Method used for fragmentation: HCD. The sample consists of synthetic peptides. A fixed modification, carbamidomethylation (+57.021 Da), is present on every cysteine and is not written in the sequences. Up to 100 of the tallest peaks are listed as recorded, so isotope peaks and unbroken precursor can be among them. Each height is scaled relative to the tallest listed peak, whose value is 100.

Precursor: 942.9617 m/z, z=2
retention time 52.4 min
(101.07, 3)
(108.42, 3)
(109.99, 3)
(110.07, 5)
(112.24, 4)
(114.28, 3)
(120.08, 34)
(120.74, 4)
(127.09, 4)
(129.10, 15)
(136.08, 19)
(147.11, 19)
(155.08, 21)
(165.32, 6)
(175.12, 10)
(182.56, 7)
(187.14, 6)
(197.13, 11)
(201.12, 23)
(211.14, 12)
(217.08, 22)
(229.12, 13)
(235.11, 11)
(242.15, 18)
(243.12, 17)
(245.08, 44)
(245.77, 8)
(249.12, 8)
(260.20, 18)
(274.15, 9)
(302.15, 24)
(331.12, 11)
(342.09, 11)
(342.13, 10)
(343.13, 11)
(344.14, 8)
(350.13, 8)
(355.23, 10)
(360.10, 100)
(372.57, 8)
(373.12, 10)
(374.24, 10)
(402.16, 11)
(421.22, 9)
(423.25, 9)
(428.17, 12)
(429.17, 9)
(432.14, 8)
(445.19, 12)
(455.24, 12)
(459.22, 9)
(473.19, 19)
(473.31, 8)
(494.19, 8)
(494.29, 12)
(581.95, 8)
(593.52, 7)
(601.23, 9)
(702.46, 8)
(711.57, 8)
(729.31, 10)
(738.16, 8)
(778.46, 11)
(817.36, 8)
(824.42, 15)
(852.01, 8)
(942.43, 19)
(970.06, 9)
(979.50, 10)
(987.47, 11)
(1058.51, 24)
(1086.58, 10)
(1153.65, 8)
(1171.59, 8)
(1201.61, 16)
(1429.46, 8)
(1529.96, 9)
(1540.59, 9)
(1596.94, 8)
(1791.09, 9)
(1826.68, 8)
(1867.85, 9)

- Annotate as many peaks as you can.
  101.07 = imm(Q) | 129.10 = y1-H2O | 136.08 = imm(Y) | 147.11 = y1 | 217.08 = a2 | 245.08 = b2 | 260.20 = y2 | 331.12 = internal SQD | 342.09 = b3-H2O | 350.13 = internal DAY | 355.23 = internal ILQ | 360.10 = b3 | 402.16 = internal SQDA | 423.25 = y3 | 445.19 = a4 | 473.19 = b4 | 494.19 = internal YSQD | 494.29 = y4 | 824.42 = y7 | 987.47 = y8 | 1058.51 = y9 | 1171.59 = y10

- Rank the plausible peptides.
  1. DEDILQLAYSQDAYLK, 99%